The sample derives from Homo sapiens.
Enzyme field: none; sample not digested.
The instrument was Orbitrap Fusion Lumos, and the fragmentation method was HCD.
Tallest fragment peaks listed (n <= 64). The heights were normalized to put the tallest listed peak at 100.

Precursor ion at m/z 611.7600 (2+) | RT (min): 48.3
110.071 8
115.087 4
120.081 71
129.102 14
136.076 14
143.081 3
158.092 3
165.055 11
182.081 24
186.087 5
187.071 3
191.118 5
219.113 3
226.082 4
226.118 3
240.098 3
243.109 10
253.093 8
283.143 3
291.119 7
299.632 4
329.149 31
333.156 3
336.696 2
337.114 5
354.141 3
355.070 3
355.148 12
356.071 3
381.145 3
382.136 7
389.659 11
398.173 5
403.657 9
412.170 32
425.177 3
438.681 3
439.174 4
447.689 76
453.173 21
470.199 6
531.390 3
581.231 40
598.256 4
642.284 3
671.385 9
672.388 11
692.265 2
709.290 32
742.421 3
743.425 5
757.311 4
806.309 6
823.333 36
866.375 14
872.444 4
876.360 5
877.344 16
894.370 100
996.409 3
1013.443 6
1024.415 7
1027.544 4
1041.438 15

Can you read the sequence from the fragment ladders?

Precursor: m/z 611.7600; charge: 2+; neutral mass: 1221.505 Da.

The y series goes from the C-terminus, and its starting value is water plus a proton (19.018):
y1 182.081: +163.063 = Y
y2 329.149: +147.068 = F
y(n) 642.284: +313.135 = an unresolved gap
Whole peptide (MH+) minus the last y ion: 580.23 = an unresolved gap

b series | from N-terminus | start H+ (1.007):
b2 253.093: +252.086 = perhaps D + H (order unknown)
b3 382.136: +129.043 = E
b4 453.173: +71.037 = A
b5 581.231: +128.058 = Q
b6 709.290: +128.059 = Q
b7 823.333: +114.043 = N
b8 894.370: +71.037 = A
b9 1041.438: +147.068 = F
Beyond the last b ion, up to the whole peptide (MH+, less water): 163.06 = Y

Result: [gap 252.086]EAQQNAFY, incomplete where a mass is shown.

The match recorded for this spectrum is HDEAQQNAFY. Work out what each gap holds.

Gap 252.086 -> HD (252.086)
Total: 1221.505 Da calculated, 1221.505 Da from the precursor.

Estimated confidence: high, 99%
Matched peaks: y1 (182.08), y2 (329.15), y5 (642.28), b2 (253.09), b3 (382.14), b4 (453.17), b5 (581.23), b5^2+ (291.12), b6 (709.29), b6^2+ (355.15), b7 (823.33), b7^2+ (412.17), b8 (894.37), b8^2+ (447.69), b9 (1041.44), b6-17 (692.27), b7-17 (806.31), b7-17^2+ (403.66), b8-18 (876.36), b8-17 (877.34), b8-18^2+ (438.68), b8-17^2+ (439.17), b9-17 (1024.42), a3 (354.14), a4 (425.18), a8 (866.38), a9 (1013.44), internal NA-28 (158.09), internal NA (186.09), internal AF-28 (191.12), internal AF (219.11), internal QN (243.11), internal NAF (333.16), imm(H) (110.07), imm(F) (120.08), imm(Y) (136.08)